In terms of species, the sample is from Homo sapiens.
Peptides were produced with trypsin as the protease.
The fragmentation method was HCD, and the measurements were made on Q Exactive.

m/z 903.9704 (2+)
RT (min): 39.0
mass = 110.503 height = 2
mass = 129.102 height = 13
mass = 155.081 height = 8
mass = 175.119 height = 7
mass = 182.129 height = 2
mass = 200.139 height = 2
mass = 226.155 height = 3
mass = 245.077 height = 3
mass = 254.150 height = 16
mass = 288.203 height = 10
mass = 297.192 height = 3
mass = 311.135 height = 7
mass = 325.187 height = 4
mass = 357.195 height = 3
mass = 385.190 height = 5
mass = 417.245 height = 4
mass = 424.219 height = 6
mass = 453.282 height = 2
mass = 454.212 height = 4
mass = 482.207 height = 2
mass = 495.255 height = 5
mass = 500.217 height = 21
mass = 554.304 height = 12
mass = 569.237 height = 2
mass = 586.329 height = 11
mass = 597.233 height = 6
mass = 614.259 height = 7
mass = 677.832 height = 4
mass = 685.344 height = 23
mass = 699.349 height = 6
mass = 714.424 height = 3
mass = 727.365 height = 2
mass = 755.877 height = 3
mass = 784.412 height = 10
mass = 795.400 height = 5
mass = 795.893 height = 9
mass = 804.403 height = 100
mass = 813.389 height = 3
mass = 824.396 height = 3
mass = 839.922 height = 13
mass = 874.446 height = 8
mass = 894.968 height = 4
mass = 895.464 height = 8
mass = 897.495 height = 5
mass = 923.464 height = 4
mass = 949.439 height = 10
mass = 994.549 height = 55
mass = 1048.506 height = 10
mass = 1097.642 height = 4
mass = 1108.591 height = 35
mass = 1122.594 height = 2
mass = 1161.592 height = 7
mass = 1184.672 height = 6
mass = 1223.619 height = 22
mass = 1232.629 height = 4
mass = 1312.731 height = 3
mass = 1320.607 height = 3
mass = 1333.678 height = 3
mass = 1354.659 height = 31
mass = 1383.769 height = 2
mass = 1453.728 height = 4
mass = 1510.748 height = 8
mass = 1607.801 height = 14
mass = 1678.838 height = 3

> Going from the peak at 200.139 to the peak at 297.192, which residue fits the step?
The separation is 97.053, consistent with proline (P) at residue mass 97.053.

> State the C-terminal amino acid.
Arginine, R.

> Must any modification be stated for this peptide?
Yes, this peptide carries deamidation on Q14.

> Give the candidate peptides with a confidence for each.
KAPGVMDNPLVMHQ(+0.98)LR
Est. probability: 0.99

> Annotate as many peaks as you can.
- 175.119: y1
- 288.203: y2
- 417.245: y3
- 554.304: y4
- 685.344: y5
- 784.412: y6
- 897.495: y7
- 994.549: y8
- 1108.591: y9
- 1223.619: y10
- 1354.659: y11
- 677.832: y11^2
- 1453.728: y12
- 727.365: y12^2
- 1510.748: y13
- 755.877: y13^2
- 1607.801: y14
- 804.403: y14^2
- 1678.838: y15
- 839.922: y15^2
- 200.139: b2
- 297.192: b3
- 453.282: b5
- 699.349: b7
- 813.389: b8
- 1122.594: b11
- 795.400: y14-H2O^2
- 795.893: y14-NH3^2
- 182.129: b2-H2O
- 894.968: prec-H2O^2
- 895.464: prec-NH3^2
- 155.081: internal-PG
- 254.150: internal-PGV
- 325.187: internal-NPL
- 385.190: internal-PGVM
- 500.217: internal-PGVMD
- 614.259: internal-PGVMDN

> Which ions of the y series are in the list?
y1, y2, y3, y4, y5, y6, y7, y8, y9, y10, y11, y12, y13, y14 and y15.

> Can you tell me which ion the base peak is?
The peak at m/z 804.403 belongs to y14^2, i.e. the last 14 residues (PGVMDNPLVMHQLR), charge 2+.

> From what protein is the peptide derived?
Myosin-6 (MYH6, P13533), residues 681 to 696.